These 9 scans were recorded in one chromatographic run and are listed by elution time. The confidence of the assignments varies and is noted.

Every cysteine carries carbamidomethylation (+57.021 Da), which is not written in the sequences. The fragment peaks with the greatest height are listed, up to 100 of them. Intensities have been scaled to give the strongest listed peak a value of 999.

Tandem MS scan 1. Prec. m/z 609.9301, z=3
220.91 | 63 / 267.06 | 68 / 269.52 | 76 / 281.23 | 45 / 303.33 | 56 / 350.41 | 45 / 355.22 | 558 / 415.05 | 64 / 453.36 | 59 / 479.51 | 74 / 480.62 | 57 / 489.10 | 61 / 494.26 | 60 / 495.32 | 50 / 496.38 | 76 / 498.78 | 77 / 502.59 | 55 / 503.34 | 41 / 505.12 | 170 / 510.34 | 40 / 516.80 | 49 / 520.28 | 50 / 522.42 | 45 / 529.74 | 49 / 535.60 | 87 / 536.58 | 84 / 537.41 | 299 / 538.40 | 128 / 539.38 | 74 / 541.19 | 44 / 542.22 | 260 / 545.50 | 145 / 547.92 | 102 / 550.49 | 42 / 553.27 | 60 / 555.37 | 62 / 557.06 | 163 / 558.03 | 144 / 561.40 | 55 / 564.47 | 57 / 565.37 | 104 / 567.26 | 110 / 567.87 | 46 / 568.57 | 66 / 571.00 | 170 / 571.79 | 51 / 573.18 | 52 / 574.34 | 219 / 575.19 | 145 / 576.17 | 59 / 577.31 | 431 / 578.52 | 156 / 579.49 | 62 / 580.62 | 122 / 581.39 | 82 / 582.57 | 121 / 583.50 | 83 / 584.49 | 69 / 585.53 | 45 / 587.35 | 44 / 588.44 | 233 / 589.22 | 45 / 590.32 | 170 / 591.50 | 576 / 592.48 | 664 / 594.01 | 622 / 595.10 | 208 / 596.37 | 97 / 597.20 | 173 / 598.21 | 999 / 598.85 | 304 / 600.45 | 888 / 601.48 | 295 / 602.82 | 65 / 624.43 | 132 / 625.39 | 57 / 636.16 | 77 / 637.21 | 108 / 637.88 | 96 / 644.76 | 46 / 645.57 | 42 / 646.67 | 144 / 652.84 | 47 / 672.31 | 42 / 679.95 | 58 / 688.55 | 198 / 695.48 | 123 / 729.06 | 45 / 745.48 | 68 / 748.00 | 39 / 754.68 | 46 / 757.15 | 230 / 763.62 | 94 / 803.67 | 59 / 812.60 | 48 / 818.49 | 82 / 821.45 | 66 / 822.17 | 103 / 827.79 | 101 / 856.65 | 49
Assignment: VSEHSSPEEEASPHQR and a sodium ion in place of a proton (+21.982 Da), position not fixed by the fragments (prob. 90%)
Matched peaks: 505.12 y13(3+); 537.41 y4; 538.40 y4+i; 567.26 b10(2+); 577.31 y15(3+); 594.01 b11-H2O(2+); 624.43 y5; 625.39 y5+i; 688.55 y12(2+); 695.48 y6; 757.15 y13(2+); 763.62 b14(2+); 818.49 b15-H2O(2+); 827.79 b15(2+)

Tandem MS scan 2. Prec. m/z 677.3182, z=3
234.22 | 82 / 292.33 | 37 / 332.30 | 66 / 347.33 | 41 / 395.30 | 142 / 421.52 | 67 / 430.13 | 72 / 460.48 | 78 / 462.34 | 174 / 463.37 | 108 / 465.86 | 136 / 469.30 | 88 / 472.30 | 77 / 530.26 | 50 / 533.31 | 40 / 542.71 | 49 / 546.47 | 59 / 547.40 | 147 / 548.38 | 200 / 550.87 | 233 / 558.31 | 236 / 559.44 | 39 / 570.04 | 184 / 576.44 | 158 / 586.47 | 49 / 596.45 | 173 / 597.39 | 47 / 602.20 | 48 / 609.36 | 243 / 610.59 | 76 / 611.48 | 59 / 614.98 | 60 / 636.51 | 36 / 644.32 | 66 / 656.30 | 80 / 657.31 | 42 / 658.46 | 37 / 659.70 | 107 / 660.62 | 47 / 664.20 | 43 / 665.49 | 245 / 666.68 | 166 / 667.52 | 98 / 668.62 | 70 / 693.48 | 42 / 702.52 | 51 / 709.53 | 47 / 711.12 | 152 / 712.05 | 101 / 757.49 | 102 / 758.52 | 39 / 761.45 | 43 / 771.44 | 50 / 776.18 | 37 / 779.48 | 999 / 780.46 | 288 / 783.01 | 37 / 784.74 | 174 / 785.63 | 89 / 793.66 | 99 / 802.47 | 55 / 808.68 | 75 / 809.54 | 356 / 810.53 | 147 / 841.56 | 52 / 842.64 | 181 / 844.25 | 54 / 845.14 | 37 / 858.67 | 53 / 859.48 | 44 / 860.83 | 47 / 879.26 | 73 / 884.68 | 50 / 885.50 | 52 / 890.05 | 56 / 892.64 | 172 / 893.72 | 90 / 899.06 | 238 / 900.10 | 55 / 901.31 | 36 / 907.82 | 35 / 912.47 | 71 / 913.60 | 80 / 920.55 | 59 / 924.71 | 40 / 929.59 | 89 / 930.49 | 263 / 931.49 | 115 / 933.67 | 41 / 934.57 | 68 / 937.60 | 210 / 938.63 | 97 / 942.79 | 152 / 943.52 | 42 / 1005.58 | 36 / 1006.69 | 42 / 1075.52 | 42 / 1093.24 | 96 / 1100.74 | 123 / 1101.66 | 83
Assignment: QTIEN[Deamidated]SQGAYQEAFDISK (prob. 65%) / Q[Deamidated]TIENSQGAYQEAFDISK (prob. 25%) / QTIENSQ[Deamidated]GAYQEAFDISK (prob. 5%)
These differ only in where the modification sits.
Matched peaks, taking the likeliest candidate: 234.22 y2; 347.33 y3; 462.34 y4; 465.86 b9(2+); 469.30 y8(2+); 472.30 b4; 547.40 b10(2+); 550.87 y9(2+); 586.47 y10(2+); 609.36 y5; 614.98 y11(2+); 779.48 y14(2+); 802.47 b7; 809.54 y7; 810.53 y7+i; 842.64 b15(2+); 899.06 b16(2+); 912.47 b9-H2O; 920.55 y8-NH3; 930.49 b9; 931.49 b9+i; 937.60 y8; 938.63 y8+i; 942.79 b17(2+) or y17-H2O(2+); 1075.52 b10-H2O; 1100.74 y9; 1101.66 y9+i

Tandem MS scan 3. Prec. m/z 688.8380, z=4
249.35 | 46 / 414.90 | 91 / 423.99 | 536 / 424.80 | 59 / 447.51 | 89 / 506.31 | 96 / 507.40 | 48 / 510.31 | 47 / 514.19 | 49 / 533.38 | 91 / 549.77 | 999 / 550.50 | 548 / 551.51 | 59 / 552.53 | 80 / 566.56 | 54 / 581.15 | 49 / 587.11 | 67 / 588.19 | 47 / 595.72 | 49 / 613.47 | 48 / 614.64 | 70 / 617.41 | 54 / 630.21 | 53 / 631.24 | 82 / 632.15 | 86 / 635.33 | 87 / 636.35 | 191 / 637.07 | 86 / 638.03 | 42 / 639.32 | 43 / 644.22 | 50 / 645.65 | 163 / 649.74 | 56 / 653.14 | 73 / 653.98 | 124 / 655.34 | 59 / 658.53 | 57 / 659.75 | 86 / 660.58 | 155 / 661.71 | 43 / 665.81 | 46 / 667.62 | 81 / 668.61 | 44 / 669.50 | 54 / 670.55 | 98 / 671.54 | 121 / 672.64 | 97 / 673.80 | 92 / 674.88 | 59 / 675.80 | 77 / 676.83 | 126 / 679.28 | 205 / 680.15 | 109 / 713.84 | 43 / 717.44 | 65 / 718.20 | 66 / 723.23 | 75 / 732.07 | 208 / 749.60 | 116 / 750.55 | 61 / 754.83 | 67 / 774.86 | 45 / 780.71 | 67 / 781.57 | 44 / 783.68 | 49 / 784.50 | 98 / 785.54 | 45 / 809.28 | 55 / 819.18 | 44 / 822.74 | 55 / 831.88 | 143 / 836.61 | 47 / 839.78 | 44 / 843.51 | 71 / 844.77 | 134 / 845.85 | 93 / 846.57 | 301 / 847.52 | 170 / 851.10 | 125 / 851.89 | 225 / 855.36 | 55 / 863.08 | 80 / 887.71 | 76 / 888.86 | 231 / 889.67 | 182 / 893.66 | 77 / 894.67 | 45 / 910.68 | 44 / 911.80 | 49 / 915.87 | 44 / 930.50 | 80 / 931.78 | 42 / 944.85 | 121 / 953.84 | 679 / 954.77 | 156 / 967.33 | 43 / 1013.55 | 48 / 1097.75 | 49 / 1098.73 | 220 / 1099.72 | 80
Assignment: LGQHVVGMAPLSVGSLDDEPGGETETR at M+1 (prob. 98%)
Matched peaks: 423.99 y8(2+); 447.51 b9(2+); 506.31 y4; 635.33 y5; 645.65 b13(2+); 659.75 y12(2+); 732.07 y14(2+); 831.88 b17(2+); 846.57 y8; 847.52 y8+i; 888.86 b18(2+); 953.84 b19(2+)

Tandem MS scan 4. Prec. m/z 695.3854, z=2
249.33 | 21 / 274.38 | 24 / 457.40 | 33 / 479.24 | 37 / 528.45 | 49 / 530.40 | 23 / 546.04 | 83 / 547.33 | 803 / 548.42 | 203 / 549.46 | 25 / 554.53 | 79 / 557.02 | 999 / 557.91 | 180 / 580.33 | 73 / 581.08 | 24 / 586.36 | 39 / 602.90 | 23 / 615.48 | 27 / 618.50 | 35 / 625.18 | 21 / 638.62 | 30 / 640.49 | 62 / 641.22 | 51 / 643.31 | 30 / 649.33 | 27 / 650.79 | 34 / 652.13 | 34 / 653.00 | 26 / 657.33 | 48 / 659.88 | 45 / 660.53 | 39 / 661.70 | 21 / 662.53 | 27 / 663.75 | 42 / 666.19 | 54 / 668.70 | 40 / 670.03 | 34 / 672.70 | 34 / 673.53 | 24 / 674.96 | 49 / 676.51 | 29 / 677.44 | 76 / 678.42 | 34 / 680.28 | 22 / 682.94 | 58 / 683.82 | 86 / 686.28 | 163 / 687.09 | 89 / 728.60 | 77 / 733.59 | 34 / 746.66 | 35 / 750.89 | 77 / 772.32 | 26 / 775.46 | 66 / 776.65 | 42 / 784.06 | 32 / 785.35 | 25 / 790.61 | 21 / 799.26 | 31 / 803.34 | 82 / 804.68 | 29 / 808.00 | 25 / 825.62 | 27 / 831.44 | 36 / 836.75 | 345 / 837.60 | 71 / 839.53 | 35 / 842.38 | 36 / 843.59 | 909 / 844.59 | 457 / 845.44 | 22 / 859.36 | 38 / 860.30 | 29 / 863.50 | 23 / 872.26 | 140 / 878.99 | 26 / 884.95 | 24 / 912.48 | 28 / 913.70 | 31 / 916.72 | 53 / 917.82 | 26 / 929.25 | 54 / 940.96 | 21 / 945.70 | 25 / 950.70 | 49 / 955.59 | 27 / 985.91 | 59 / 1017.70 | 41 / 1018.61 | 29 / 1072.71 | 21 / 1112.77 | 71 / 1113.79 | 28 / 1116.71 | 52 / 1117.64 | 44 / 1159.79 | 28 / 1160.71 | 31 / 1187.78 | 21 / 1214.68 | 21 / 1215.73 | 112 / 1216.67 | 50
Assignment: LYPVLQQCLVR at M+1 (prob. 85%)
Matched peaks: 547.33 y4; 548.42 y4+i; 557.02 y9(2+); 586.36 b5; 803.34 y6; 842.38 b7; 1214.68 b10

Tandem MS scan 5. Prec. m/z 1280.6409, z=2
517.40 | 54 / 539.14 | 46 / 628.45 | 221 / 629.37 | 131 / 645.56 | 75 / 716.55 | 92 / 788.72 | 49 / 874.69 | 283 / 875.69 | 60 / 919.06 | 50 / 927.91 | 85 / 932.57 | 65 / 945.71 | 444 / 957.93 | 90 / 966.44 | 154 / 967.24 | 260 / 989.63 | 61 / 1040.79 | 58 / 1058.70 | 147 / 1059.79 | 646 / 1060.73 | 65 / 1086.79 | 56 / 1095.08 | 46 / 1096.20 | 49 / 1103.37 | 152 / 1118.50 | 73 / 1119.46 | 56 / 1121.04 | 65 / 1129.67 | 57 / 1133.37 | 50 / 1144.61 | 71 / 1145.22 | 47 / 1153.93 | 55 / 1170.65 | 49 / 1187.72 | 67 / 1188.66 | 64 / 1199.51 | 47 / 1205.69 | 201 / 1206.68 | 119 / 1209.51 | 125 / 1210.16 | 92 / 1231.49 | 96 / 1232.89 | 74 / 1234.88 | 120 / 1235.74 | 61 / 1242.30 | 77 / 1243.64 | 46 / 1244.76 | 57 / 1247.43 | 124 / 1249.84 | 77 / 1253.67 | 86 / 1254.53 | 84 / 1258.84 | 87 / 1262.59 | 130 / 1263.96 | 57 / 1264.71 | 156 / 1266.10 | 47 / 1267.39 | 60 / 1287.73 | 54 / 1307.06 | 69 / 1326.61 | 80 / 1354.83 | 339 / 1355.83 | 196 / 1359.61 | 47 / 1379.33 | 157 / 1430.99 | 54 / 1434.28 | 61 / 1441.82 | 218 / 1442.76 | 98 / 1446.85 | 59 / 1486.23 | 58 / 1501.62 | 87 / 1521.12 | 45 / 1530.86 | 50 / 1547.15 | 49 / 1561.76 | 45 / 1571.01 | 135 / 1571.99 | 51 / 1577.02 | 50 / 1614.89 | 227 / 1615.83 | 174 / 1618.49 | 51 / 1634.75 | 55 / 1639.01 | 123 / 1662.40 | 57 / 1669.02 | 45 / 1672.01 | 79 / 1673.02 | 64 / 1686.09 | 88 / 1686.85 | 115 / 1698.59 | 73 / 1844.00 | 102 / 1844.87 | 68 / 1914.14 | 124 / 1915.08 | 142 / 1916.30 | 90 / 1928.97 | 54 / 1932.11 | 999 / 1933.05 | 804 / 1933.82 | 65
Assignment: AAEVAWPYTESPQALASAAQTAGLR at M+1 (prob. 90%)
Matched peaks: 517.40 y5; 628.45 b6; 645.56 y6; 716.55 y7; 874.69 y9; 875.69 y9+i; 945.71 y10; 989.63 b9; 1040.79 y11-H2O; 1058.70 y11; 1059.79 y20(2+); 1118.50 b10; 1119.46 b10+i; 1129.67 y12; 1187.72 b11-H2O; 1205.69 b11; 1206.68 b11+i; 1209.51 y23(2+); 1244.76 y24(2+); 1354.83 y14; 1355.83 y14+i; 1441.82 y15; 1442.76 y15+i; 1571.01 y16; 1571.99 y16+i; 1614.89 b15; 1615.83 b15+i; 1672.01 y17; 1673.02 y17+i; 1686.09 b16; 1844.00 b18; 1844.87 b18+i; 1914.14 y19-H2O; 1932.11 y19; 1933.05 y19+i

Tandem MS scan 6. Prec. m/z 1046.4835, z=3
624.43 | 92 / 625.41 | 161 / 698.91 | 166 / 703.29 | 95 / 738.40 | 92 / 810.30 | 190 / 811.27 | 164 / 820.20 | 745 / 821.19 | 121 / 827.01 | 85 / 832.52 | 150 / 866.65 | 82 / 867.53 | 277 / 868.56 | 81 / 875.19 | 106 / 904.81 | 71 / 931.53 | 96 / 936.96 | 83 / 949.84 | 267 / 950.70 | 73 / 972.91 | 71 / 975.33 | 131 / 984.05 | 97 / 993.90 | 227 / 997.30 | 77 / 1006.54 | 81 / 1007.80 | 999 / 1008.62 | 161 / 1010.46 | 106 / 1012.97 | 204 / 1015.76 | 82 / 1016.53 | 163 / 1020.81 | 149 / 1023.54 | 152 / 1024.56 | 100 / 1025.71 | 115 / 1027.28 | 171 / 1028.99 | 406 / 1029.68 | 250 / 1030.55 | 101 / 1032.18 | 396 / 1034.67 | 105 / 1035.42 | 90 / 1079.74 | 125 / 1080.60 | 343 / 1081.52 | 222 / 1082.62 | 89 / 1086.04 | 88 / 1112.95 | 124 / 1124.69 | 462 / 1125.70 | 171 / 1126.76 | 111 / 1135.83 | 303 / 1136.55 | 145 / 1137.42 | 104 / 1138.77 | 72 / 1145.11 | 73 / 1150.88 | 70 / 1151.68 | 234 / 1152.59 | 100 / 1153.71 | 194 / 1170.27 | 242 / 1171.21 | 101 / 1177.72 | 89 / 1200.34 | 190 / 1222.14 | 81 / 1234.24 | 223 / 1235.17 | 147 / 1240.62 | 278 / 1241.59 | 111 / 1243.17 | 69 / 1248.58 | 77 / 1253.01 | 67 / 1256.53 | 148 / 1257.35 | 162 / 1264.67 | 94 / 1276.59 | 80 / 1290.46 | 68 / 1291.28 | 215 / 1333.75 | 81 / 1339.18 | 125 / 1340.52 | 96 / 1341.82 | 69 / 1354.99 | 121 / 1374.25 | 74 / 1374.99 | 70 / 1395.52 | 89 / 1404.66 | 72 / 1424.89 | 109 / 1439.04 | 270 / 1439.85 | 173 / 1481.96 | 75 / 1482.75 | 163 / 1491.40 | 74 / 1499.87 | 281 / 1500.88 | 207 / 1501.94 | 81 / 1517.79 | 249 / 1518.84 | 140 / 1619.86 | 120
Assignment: no confident match

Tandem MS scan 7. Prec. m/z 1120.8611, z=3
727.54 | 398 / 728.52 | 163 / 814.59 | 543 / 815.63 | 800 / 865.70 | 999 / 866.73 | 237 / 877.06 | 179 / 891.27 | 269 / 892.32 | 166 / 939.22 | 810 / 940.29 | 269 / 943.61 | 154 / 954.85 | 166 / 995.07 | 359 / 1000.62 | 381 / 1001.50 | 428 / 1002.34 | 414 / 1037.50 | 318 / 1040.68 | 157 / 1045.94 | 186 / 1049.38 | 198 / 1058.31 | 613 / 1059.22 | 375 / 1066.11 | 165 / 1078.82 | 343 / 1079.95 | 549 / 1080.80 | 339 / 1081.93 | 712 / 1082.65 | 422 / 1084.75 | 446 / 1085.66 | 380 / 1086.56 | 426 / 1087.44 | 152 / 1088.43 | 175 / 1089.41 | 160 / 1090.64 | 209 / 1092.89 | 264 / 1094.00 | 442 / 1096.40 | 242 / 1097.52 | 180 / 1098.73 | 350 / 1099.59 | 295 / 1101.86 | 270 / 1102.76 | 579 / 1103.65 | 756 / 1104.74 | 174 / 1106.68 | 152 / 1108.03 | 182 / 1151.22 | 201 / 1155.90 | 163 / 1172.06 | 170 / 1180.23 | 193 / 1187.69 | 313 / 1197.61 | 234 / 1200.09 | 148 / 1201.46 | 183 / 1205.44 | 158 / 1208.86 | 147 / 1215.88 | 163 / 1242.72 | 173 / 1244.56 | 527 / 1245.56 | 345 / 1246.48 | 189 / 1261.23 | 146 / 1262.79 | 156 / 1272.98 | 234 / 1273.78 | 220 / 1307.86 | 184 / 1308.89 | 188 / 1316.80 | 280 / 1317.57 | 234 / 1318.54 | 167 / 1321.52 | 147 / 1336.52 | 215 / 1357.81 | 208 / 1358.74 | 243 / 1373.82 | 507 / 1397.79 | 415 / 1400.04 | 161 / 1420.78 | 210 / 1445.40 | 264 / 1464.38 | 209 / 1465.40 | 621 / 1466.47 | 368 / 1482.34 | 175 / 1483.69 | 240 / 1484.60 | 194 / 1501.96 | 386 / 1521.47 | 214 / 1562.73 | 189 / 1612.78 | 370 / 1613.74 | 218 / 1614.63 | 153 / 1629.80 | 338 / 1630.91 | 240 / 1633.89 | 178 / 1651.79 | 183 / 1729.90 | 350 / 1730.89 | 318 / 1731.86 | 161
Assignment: QFRPPM[Oxidation]GSYCLEFPAGFIEDGESPEAAALR at M+2 (prob. 90%)
Matched peaks: 727.54 y7; 728.52 y7+i; 814.59 y8; 815.63 b13(2+); 865.70 y17(2+); 939.22 y18(2+); 943.61 y9; 1000.62 y10; 1001.50 b17(2+); 1058.31 b18(2+); 1180.23 b20(2+); 1208.86 b21(2+); 1244.56 y12; 1245.56 y12+i; 1316.80 b23(2+); 1357.81 y13; 1464.38 y27(2+); 1465.40 b26(2+); 1629.80 b13; 1630.91 b13+i; 1729.90 y17; 1730.89 y17+i

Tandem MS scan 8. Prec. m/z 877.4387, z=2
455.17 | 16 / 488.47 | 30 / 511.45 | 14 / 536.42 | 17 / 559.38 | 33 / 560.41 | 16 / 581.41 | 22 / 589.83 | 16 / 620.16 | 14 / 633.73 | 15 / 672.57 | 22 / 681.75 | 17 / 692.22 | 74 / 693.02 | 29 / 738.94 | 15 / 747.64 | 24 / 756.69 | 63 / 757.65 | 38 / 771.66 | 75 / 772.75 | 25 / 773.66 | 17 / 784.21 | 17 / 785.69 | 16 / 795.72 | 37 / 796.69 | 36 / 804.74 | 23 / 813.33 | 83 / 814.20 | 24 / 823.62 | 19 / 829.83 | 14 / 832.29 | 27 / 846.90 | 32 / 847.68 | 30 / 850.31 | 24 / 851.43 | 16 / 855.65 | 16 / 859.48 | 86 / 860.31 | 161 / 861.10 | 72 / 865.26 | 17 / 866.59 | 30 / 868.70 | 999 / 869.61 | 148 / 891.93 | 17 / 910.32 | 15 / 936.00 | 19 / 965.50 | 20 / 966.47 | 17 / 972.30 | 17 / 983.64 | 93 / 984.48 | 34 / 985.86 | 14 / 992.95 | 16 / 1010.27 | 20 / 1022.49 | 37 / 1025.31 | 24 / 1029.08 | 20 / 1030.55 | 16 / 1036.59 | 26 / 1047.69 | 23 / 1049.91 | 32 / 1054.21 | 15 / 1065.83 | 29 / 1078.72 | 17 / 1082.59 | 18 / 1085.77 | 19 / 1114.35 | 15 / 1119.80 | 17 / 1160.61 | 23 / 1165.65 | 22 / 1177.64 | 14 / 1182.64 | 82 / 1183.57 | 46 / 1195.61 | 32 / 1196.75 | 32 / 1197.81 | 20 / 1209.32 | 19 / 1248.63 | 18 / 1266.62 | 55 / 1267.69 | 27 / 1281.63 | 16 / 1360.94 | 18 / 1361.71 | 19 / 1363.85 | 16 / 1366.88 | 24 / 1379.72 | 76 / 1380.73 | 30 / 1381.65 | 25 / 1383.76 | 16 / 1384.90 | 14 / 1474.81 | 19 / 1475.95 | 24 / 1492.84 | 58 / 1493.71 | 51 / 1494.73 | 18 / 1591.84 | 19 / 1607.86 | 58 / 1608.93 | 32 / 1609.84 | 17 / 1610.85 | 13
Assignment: unknown

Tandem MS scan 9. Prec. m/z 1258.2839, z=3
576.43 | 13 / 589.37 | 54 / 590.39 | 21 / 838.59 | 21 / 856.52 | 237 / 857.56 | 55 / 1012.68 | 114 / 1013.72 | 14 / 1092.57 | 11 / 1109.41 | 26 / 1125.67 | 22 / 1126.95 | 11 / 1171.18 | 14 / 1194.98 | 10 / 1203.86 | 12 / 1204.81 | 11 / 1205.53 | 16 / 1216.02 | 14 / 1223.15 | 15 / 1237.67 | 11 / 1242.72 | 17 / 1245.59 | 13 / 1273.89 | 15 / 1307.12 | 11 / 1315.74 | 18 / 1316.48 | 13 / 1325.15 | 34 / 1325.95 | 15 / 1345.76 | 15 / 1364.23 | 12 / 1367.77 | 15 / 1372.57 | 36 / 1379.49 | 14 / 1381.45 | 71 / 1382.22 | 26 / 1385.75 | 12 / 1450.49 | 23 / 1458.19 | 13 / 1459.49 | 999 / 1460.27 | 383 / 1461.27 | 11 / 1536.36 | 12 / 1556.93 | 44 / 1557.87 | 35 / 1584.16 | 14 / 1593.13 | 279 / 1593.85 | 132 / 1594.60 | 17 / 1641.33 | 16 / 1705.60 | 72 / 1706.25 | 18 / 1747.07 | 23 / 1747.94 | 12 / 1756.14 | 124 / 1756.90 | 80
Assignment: AMAALTDHPYASLTLPDDAASDCLFLRPGLPGATPF (prob. 90%)
Matched peaks: 589.37 y6; 590.39 y6+i; 838.59 y9-H2O; 856.52 y9; 857.56 y9+i; 1012.68 y10; 1013.72 y10+i; 1109.41 y21(2+); 1125.67 y11; 1381.45 b26(2+); 1450.49 b27-H2O(2+); 1459.49 b27(2+); 1556.93 b15; 1557.87 b15+i; 1593.13 b30(2+); 1705.60 b33(2+); 1747.07 b34-H2O(2+); 1756.14 b34(2+)

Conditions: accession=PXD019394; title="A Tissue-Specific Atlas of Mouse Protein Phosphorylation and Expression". The sample was taken from Mus musculus. Protease used: trypsin. Data were collected with CID fragmentation on LTQ Orbitrap. Fragment m/z values are accurate only to about 0.5.